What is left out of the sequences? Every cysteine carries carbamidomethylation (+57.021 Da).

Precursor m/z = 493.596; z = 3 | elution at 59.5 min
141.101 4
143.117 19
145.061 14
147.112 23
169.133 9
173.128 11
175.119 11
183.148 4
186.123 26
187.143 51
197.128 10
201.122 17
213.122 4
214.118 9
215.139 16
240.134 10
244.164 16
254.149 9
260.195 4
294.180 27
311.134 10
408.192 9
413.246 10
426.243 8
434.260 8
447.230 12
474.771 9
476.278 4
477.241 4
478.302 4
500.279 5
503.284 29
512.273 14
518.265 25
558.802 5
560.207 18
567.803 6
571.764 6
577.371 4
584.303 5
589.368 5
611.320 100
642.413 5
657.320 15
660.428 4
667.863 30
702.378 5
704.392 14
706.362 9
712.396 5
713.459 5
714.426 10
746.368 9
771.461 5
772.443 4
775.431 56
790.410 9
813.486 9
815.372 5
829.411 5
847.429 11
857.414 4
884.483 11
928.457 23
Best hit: [Carbamyl]-TLSEGPHHVALFK - 99%
Mods: carbamylation on the N-terminus
Molecular formula: C67H103N19O19
Calculated monoisotopic mass: 1477.7678 Da
Explained intensity: 34%
Bond coverage: 11 of 12
Source protein: Dynamin-like GTPase OPA1, mitochondrial (OPA1, O60313)
Order taken from the database: A10-L11
Labelled peaks: b1 145.061, y1 147.112, b2-H2O 240.134, y2 294.180, y7++ 426.243, y8++ 474.771, y4 478.302, y9++ 503.284, y10-H2O++ 558.802, y10++ 567.803, y5 577.371, b11-H2O++ 584.303, y11++ 611.320, y12++ 667.863, y6 714.426

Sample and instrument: Taxon: Homo sapiens. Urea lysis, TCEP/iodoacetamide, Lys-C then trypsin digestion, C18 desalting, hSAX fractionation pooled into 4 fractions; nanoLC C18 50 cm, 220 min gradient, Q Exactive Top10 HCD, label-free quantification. Sample details: strain: NB4; material: cells; medium: RPMI-1640; method: label-free nanoLC-MS/MS, Q Exactive, Top10 HCD. The technique used to fragment the peptides was HCD.